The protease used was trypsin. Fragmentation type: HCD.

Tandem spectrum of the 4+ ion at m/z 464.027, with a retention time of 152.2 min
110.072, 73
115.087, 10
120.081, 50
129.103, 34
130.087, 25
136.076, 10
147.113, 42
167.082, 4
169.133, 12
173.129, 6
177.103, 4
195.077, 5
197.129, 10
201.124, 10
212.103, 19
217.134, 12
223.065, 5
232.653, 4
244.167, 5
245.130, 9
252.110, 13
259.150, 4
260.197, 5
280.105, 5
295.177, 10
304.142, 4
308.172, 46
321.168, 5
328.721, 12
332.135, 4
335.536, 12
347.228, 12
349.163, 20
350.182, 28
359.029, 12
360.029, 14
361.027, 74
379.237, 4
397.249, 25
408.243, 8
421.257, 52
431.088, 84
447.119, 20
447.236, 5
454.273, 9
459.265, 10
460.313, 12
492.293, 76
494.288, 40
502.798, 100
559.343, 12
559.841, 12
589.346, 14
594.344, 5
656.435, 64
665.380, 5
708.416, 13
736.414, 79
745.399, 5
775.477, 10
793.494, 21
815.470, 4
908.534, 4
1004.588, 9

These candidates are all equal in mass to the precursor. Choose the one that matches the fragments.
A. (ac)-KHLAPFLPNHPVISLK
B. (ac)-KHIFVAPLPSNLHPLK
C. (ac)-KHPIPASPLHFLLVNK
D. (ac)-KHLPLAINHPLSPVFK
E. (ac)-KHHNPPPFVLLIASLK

The answer is A. Matching the b and y ions to the spectrum gives 19 for A, 4 for B, 3 for C, 5 for D and 4 for E.

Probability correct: 0.95
Peak identities: imm(H) 110.072 | imm(F) 120.081 | y1-H2O 129.103 | y1-NH3 130.087 | y1 147.113 | int(PV-CO) 169.133 | int(IS-CO) 173.129 | int(PV) 197.129 | int(IS) 201.124 | int(PN) 212.103 | int(PF-CO) 217.134 | int(PF) 245.130 | int(NH) 252.110 | y2 260.197 | b5(2+) 295.177 | b2 308.172 | y6(2+) 328.721 | y9(3+) 335.536 | y3 347.228 | int(PNH) 349.163 | y7(2+) 397.249 | b3 421.257 | y8(2+) 454.273 | y4 460.313 | b4 492.293 | y9-NH3(2+) 494.288 | y9(2+) 502.798 | y10(2+) 559.343 | y10(2+) isotope 559.841 | b5 589.346 | y6 656.435 | a6 708.416 | b6 736.414 | y7-H2O 775.477 | y7 793.494 | y9 1004.588